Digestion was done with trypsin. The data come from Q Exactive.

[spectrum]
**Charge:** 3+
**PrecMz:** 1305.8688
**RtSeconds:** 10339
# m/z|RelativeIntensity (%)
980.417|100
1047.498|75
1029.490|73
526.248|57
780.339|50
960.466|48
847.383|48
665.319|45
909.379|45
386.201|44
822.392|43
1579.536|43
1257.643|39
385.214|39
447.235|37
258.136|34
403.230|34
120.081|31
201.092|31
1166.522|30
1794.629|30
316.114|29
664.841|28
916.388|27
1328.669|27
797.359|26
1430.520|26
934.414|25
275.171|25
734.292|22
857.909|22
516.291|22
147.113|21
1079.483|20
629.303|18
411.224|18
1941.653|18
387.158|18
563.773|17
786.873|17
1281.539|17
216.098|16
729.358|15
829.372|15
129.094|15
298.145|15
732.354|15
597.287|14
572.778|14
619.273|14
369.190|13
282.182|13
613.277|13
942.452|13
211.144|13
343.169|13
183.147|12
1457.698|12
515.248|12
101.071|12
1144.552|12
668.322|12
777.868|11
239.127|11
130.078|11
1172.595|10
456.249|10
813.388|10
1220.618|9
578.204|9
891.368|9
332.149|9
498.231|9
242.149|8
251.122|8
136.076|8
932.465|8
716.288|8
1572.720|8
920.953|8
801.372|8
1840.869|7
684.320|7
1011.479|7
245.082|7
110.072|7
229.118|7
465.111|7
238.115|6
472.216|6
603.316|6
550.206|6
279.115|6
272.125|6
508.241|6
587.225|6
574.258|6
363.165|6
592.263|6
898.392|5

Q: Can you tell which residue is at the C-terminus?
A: K, lysine.

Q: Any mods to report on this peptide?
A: Yes, the peptide carries methylthio (MMTS) blocking on C23, methylthio (MMTS) blocking on C24 and methylthio (MMTS) blocking on C31.

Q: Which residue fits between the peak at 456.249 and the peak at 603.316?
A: Observed 147.067, residue mass 147.068, matched to phenylalanine (F).

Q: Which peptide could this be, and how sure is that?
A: {"IPSASFEDLSPLAEDAAEMFSQC[Methylthio]C[Methylthio]DSVAEDC[Methylthio]IQQK": 0.95}

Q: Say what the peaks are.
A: y(1) at 147.113, y(2) at 275.171, y(3) at 403.230, y(5) at 665.319, y(6) at 780.339, y(7) at 909.379, y(8) at 980.417, y(9) at 1079.483, y(10) at 1166.522, y(11) at 1281.539, y(13) at 1579.536, y(15) at 1794.629, b(2) at 211.144, b(5) at 456.249, b(6) at 603.316, b(7) at 732.354, b(8) at 847.383, b(9) at 960.466, b(10) at 1047.498, b(11) at 1144.552, b(12) at 1257.643, b(13) at 1328.669, b(14) at 1457.698, y(3)-NH3 at 386.201, y(7)-H2O at 891.368, b(8)-H2O at 829.372, b(9)-H2O at 942.452, b(10)-H2O at 1029.490, a(2) at 183.147, internal SQ at 216.098, internal DL at 229.118, internal IQ at 242.149, internal MF-CO at 251.122, internal AAE at 272.125, internal MF at 279.115, internal PLA at 282.182, internal AED at 316.114, internal FSQ at 363.165, internal PLAE at 411.224, internal AEDC[Methylthio] at 465.111, internal PLAED at 526.248, internal PLAEDA at 597.287, internal PSASFE at 619.273, imm. Q at 101.071, imm. F at 120.081

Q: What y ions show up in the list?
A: y1, y2, y3, y5, y6, y7, y8, y9, y10, y11, y13 and y15.

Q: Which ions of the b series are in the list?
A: b2, b5, b6, b7, b8, b9, b10, b11, b12, b13 and b14.

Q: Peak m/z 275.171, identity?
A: m/z 275.171 is labelled y(2), which refers to the last 2 residues (QK), charge 1+.